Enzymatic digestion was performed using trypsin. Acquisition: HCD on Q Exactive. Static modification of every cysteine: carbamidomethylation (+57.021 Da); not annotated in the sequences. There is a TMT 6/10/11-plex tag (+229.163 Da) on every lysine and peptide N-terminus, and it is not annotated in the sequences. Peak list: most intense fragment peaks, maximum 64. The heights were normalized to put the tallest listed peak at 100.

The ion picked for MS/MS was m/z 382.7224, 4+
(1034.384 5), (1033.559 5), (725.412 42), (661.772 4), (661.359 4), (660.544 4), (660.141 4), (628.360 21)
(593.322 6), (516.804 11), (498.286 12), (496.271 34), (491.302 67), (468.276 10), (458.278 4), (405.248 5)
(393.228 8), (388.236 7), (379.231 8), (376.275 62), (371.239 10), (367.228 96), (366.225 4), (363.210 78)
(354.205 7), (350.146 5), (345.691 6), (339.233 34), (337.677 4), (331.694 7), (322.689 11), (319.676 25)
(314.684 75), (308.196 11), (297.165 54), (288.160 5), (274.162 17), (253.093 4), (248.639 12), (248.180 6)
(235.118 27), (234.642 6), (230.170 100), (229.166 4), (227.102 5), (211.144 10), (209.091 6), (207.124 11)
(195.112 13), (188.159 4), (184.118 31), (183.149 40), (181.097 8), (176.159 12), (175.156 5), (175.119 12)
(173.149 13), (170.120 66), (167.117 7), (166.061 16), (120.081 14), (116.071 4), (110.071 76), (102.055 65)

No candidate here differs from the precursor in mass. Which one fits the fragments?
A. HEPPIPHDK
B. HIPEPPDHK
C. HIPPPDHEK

(A)
Count of matched b and y ions: 15 for A, 7 for B and 3 for C.

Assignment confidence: confident, 99%
Peak assignments:
376.275	y1
491.302	y2
628.360	y3
314.684	y3++
725.412	y4
363.210	y4++
468.276	y6++
234.642	y6++++
516.804	y7++
367.228	b1
184.118	b1++
496.271	b2
248.639	b2++
593.322	b3
297.165	b3++
345.691	b4++
354.205	y4-H2O++
288.160	b3-H2O++
393.228	b5-H2O++
339.233	a1
167.117	internal PP-CO
183.149	internal PI-CO
195.112	internal PP
207.124	internal PH-CO
209.091	internal EP-H2O
211.144	internal PI
227.102	internal EP
235.118	internal PH
253.093	internal HD
308.196	internal PPI
350.146	internal PHD
405.248	internal PPIP
102.055	Imm-E
110.071	Imm-H
230.170	tag ion